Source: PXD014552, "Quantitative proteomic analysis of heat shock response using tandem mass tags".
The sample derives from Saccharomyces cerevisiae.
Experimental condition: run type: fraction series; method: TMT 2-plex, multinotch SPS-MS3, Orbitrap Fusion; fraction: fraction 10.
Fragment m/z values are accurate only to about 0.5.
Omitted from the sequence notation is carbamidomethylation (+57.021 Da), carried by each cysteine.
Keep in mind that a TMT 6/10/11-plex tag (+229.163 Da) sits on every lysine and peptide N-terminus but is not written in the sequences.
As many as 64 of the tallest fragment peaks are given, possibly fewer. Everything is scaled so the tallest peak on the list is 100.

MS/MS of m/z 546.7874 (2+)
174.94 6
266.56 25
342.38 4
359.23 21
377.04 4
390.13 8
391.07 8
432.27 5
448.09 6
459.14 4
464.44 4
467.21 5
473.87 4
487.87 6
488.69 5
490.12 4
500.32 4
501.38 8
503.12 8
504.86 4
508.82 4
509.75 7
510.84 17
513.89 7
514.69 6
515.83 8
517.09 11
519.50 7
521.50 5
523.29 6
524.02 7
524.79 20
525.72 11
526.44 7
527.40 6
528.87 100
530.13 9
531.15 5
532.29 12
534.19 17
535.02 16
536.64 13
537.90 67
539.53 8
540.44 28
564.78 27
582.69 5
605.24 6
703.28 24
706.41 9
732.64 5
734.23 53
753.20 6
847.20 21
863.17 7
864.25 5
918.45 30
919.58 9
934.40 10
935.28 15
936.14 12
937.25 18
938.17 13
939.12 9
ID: CGSAELAR (near certain)
Modified residues: only the fixed ones
Elemental formula: C41[13C]4H78N13[15N]O15S
Monoisotopic mass: 1091.5596 Da
Matched intensity: 31%
Bond coverage: 6 of 7
Source protein: Dynamin-related protein DNM1 (DNM1, P54861)
Location: 481-488
Protein's organism: Saccharomyces cerevisiae
Observed mass: 1091.560 Da
Peak labels: 174.94 (y(1)), 359.23 (y(3)), 390.13 (b(1)), 534.19 (b(3)), 537.90 (precursor-H2O^2), 605.24 (b(4)), 703.28 (y(7)), 734.23 (b(5)), 847.20 (b(6)), 918.45 (b(7)), 919.58 (b(7)+i)